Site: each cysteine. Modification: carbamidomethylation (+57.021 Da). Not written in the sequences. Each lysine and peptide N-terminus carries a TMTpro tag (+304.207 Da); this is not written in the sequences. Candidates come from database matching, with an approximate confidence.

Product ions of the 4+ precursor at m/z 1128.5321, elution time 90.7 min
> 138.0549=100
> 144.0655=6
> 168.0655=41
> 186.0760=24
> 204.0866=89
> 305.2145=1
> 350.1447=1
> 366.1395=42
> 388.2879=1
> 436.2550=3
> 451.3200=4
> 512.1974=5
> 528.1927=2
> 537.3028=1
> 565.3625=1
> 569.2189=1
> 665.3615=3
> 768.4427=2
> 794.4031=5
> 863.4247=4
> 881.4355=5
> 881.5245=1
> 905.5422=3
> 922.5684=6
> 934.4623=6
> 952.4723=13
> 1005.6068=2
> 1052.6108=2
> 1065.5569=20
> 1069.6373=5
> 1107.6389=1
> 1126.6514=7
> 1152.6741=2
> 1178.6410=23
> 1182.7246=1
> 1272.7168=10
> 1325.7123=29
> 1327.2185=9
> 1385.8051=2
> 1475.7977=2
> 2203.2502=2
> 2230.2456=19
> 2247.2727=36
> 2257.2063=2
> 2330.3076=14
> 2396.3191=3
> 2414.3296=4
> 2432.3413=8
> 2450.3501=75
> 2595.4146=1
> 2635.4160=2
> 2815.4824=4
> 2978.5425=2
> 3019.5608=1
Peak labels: 138.05 (HexNAc fragment oxonium), 144.07 (HexNAc fragment oxonium), 168.07 (HexNAc-2H2O oxonium), 186.08 (HexNAc-H2O oxonium), 204.09 (HexNAc oxonium), 305.21 (whole tag), 366.14 (HexHexNAc oxonium), 436.26 (b1), 451.32 (y1), 512.20 (HexHexNAcFuc oxonium), 528.19 (Hex2HexNAc oxonium), 537.30 (b2), 565.36 (y2), 665.36 (b3), 794.40 (b4), 863.42 (b5-H2O), 881.44 (b5), 905.54 (y5-NH3), 922.57 (y5), 934.46 (b6-H2O), 952.47 (b6), 1052.61 (y6-NH3), 1065.56 (b7), 1069.64 (y6), 1178.64 (b8), 1182.72 (y7), 1325.71 (b9), 1327.22 (Y2^2), 2247.27 (Y0), 2450.35 (Y1), 2815.48 (Y3)
Likeliest peptide: MTQESALIFPFLNK, glycosylated (about 2264 Da of glycan, composition uncertain)
How sure: 0.90

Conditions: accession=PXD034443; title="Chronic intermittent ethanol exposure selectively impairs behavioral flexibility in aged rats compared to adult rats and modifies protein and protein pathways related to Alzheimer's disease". The sample was taken from Rattus norvegicus. Sample conditions: material: hippocampus; time: aged (70 weeks old at start); tmt mix: ethanol gavage and water gavage rats; fraction: 15. Digest: trypsin. Data were collected on Q Exactive HF.